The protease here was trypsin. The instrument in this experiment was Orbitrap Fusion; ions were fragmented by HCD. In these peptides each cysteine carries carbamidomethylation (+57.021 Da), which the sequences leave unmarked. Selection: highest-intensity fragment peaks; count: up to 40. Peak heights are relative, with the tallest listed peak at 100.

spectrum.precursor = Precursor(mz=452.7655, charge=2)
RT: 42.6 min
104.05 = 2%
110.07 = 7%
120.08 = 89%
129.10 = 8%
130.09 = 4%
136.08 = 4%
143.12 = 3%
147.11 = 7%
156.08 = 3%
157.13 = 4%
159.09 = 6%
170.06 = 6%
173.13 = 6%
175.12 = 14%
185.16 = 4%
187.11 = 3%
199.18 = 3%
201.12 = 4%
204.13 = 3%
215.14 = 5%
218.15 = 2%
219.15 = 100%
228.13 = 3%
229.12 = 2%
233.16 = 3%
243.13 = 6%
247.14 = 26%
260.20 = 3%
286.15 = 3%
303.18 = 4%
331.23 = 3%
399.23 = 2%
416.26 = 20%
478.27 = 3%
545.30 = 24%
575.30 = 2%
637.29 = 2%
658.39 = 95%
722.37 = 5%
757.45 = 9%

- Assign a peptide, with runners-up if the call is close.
  FVLELQR (99%)

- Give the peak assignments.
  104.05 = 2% [?]
110.07 = 7% [?]
120.08 = 89% [imm(F)]
129.10 = 8% [?]
130.09 = 4% [?]
136.08 = 4% [?]
143.12 = 3% [?]
147.11 = 7% [?]
156.08 = 3% [?]
157.13 = 4% [?]
159.09 = 6% [?]
170.06 = 6% [?]
173.13 = 6% [?]
175.12 = 14% [y(1)]
185.16 = 4% [?]
187.11 = 3% [?]
199.18 = 3% [?]
201.12 = 4% [?]
204.13 = 3% [?]
215.14 = 5% [internal LE-CO]
218.15 = 2% [?]
219.15 = 100% [a(2)]
228.13 = 3% [?]
229.12 = 2% [?]
233.16 = 3% [?]
243.13 = 6% [internal LE]
247.14 = 26% [b(2)]
260.20 = 3% [?]
286.15 = 3% [y(2)-NH3]
303.18 = 4% [y(2)]
331.23 = 3% [?]
399.23 = 2% [y(3)-NH3]
416.26 = 20% [y(3)]
478.27 = 3% [?]
545.30 = 24% [y(4)]
575.30 = 2% [?]
637.29 = 2% [?]
658.39 = 95% [y(5)]
722.37 = 5% [?]
757.45 = 9% [y(6)]

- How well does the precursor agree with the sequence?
  Against the calculated m/z of 452.7662, the error is -1.5 ppm.